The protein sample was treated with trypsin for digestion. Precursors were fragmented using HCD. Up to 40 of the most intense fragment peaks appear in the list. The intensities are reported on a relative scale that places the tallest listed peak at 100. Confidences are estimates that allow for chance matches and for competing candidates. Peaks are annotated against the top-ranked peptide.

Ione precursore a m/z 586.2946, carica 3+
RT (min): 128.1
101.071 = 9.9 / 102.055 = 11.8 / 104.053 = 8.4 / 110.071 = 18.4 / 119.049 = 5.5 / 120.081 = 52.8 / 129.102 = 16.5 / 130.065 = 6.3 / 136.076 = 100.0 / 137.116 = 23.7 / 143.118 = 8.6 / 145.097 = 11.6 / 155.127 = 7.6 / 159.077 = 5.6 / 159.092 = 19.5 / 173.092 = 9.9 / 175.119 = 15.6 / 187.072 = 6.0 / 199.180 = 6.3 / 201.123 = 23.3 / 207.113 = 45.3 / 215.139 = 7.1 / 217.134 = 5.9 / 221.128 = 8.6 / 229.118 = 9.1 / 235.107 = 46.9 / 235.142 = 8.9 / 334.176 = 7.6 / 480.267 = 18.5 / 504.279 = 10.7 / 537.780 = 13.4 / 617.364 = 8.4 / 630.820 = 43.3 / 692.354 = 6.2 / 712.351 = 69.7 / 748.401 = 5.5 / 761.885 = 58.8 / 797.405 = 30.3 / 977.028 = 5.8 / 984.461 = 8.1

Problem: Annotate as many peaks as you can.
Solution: {"102.055": "imm E", "136.076": "imm Y", "159.077": "int. AS", "159.092": "imm W", "175.119": "y1+", "201.123": "int. EV-CO", "207.113": "a2+", "229.118": "int. EV", "235.107": "b2+", "334.176": "b3+", "480.267": "y8++", "537.780": "y9++", "630.820": "y10++", "712.351": "y11++", "761.885": "y12++", "797.405": "y13++"}

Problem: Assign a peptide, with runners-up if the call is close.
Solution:
1. YAVYWDELASEVRR (confidence 99%)

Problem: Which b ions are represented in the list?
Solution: b2 and b3.